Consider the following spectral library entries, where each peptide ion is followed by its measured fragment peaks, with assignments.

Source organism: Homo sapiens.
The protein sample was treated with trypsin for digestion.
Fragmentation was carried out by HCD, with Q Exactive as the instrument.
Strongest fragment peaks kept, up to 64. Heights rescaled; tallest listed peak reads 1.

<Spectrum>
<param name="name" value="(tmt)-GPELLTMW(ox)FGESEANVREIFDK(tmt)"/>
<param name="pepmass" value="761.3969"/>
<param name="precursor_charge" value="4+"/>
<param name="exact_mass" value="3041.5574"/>
<mz>120.081 132.081 136.076 159.092 175.119 183.150 187.087 230.171 245.129 273.122 277.118 290.133 290.195 314.151 326.172 333.125 343.255 376.277 395.264 411.751 420.756 441.200 480.314 489.361 491.303 513.288 524.235 566.833 568.339 579.383 598.378 606.269 608.352 617.356 625.363 626.373 638.374 652.424 657.886 660.880 692.468 731.412 734.328 739.457 751.492 768.917 796.472 822.495 833.437 833.937 840.506 861.948 880.531 943.476 953.536 971.547 1027.609 1036.521 1132.657 1157.625 1347.621 1510.676 1565.758 2855.870</mz>
<int>0.235 0.092 0.246 0.828 0.091 0.116 0.070 0.483 0.130 0.112 0.085 0.081 0.120 0.094 0.069 0.153 0.139 1.000 0.084 0.142 0.074 0.080 0.319 0.417 0.093 0.438 0.114 0.141 0.069 0.361 0.082 0.067 0.276 0.248 0.082 0.659 0.157 0.512 0.121 0.209 0.749 0.114 0.126 0.382 0.133 0.256 0.097 0.469 0.074 0.099 0.546 0.870 0.107 0.263 0.141 0.408 0.097 0.113 0.081 0.082 0.141 0.087 0.098 0.081</int>
<ann>"imm F" "" "" "imm W" "" "" "" "cleaved tag" "" "" "" "" "" "" "" "" "" "y1" "" "" "" "" "" "" "y2" "b3" "" "" "y7²⁺" "" "a4" "" "" "" "y8²⁺" "b4" "y3" "" "" "y9²⁺" "" "" "" "b5" "" "y11²⁺" "" "b6-H2O" "y12²⁺" "y12²⁺ M+1" "b6" "y13²⁺" "" "" "b7-H2O" "b7" "" "y15²⁺" "" "" "" "" "" ""</ann>
</Spectrum>
Confidence: probable

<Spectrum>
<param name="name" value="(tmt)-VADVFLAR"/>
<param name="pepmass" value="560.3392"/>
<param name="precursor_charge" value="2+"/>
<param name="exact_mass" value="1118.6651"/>
<mz>120.081 136.076 157.134 158.093 175.119 183.113 185.128 186.153 188.160 229.130 229.167 230.170 230.182 232.140 246.156 247.144 248.181 261.160 286.139 301.244 315.260 329.194 329.239 342.213 343.254 359.240 360.229 362.171 365.239 376.275 400.276 405.214 433.209 443.319 444.219 444.302 447.313 489.280 490.323 501.324 506.311 515.303 518.351 546.289 586.377 603.404 605.378 614.371 674.446 720.403 733.443 761.440 778.501 791.440 846.530 874.526 890.509 944.518 945.536 947.525 961.549 962.547 964.550 965.552</mz>
<int>0.331 0.031 0.030 0.152 0.621 0.024 0.027 0.033 0.070 0.160 0.025 1.000 0.026 0.082 0.039 0.024 0.247 0.035 0.096 0.204 0.113 0.035 0.193 0.069 0.145 0.024 0.034 0.023 0.089 0.149 0.120 0.027 0.027 0.027 0.036 0.027 0.039 0.029 0.069 0.030 0.065 0.743 0.066 0.031 0.026 0.027 0.667 0.613 0.069 0.083 0.085 0.611 0.029 0.194 0.025 0.100 0.032 0.060 0.030 0.037 0.264 0.319 0.163 0.262</int>
<ann>"imm F" "" "internal-LA-CO" "y1-NH3" "y1" "" "internal-LA" "" "" "y2-NH3" "" "cleaved tag" "" "" "y2" "internal-VF" "" "internal-FL" "internal-ADV" "a1" "" "" "b1" "y3-NH3" "" "y3" "internal-VFL" "internal-DVF" "" "" "b2" "" "internal-ADVF" "" "" "" "" "y4-NH3" "" "" "y4" "b3" "" "" "a4" "" "y5" "b4" "" "y6" "a5" "b5" "" "y7" "a6" "b6" "" "" "" "" "" "" "" ""</ann>
</Spectrum>
Confidence: secure

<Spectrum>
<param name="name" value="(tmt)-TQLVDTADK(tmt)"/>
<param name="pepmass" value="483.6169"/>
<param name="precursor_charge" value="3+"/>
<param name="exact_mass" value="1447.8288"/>
<mz>120.081 136.076 144.065 145.097 155.081 158.092 171.077 175.119 176.160 188.160 189.087 199.072 215.103 216.145 217.082 230.142 230.170 232.141 242.113 248.181 287.192 298.140 303.223 331.218 348.244 354.113 358.229 365.238 375.273 376.276 379.209 393.600 402.931 415.251 431.281 441.266 458.276 459.276 459.968 473.292 476.279 478.286 487.312 490.298 491.303 494.236 496.241 500.306 531.666 544.367 555.334 562.340 571.359 572.315 572.361 572.408 643.435 645.378 663.387 671.430 760.403 778.414 786.456 869.490</mz>
<int>0.053 0.017 0.017 0.046 0.017 0.036 0.026 0.070 0.027 0.036 0.040 0.080 0.041 0.039 0.038 0.027 0.422 0.015 0.040 0.079 0.016 0.015 0.041 0.163 0.081 0.017 0.014 0.074 0.028 0.568 0.078 0.026 0.015 0.049 0.089 0.065 0.016 1.000 0.036 0.015 0.014 0.017 0.014 0.015 0.537 0.052 0.051 0.036 0.028 0.241 0.040 0.234 0.043 0.017 0.765 0.014 0.028 0.044 0.097 0.138 0.068 0.156 0.201 0.058</int>
<ann>"" "" "" "" "" "" "" "" "" "" "internal-DT-CO" "internal-DT-H2O" "internal-VD" "" "internal-DT" "" "cleaved tag" "" "" "" "" "" "a1" "b1" "" "" "" "" "" "y1" "" "" "" "" "a2" "b2-H2O" "" "b2" "" "y2-H2O" "" "" "" "" "y2" "" "" "" "" "a3" "b3-NH3" "y3" "" "" "b3" "" "a4" "y4-H2O" "y4" "b4" "y5-H2O" "y5" "b5" "b6-H2O"</ann>
</Spectrum>
Confidence: secure